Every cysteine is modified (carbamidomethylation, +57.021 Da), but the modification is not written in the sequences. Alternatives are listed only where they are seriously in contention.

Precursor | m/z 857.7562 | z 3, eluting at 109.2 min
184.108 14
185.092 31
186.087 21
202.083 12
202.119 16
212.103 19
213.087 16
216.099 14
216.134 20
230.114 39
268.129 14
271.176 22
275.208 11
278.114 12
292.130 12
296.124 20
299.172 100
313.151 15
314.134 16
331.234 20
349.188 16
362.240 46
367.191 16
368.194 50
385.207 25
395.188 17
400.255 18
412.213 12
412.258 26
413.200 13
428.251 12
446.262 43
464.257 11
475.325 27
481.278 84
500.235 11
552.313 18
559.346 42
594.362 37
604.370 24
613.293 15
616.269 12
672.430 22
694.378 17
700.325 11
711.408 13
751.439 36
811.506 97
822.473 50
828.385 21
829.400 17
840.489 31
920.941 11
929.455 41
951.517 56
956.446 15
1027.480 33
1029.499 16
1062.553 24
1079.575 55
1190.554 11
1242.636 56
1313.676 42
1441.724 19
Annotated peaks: 268.129: b2-NH3, 275.208: y2, 362.240: y3, 475.325: y4, 604.370: y5, 751.439: y6, 822.473: y7, 920.941: y16-NH3++, 929.455: y16++, 951.517: y8, 1062.553: y9-NH3, 1079.575: y9, 1242.636: y10, 1313.676: y11, 1441.724: y12
Shortlist:
1. [+42.0106]-NKQTTVSNSQQAYQEAFEISKK (prob. 90%)
Modified residues: acetylation on the N-terminus
Elemental formula: C110H175N31O40
Theoretical neutral mass: 2570.2613 Da
Precursor error: -5.6 ppm
Share of listed intensity explained: 30%
Cleavages seen: 12 of 21
Protein match: 14-3-3 protein beta/alpha (YWHAB, P31946)
Stretches of unproven order: N1-V6, S7-Q10

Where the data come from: Derived from Homo sapiens. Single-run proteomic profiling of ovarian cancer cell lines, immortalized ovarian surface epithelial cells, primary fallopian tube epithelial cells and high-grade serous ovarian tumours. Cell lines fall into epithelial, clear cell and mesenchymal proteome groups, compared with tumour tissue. Recorded for this sample: material: cell line; strain: HEYA8. Fragmented by HCD.